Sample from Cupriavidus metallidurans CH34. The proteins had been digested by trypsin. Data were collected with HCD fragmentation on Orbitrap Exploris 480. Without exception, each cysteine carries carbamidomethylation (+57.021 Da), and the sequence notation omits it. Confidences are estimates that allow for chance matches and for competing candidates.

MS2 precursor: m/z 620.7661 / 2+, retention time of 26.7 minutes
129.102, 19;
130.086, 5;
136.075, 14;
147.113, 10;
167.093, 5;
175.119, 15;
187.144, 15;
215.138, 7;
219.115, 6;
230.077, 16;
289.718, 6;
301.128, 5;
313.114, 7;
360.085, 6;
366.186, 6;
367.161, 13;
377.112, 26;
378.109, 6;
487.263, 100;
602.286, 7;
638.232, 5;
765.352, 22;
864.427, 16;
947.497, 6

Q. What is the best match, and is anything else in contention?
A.
1) DNM(ox)VYDPSQR, secure

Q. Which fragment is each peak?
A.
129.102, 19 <unassigned>;
130.086, 5 <unassigned>;
136.075, 14 <immonium Y>;
147.113, 10 <unassigned>;
167.093, 5 <unassigned>;
175.119, 15 <y1>;
187.144, 15 <unassigned>;
215.138, 7 <unassigned>;
219.115, 6 <unassigned>;
230.077, 16 <b2>;
289.718, 6 <unassigned>;
301.128, 5 <unassigned>;
313.114, 7 <b3-CH4SO>;
360.085, 6 <b3-NH3>;
366.186, 6 <unassigned>;
367.161, 13 <unassigned>;
377.112, 26 <b3>;
378.109, 6 <unassigned>;
487.263, 100 <y4>;
602.286, 7 <y5>;
638.232, 5 <unassigned>;
765.352, 22 <y6>;
864.427, 16 <y7>;
947.497, 6 <unassigned>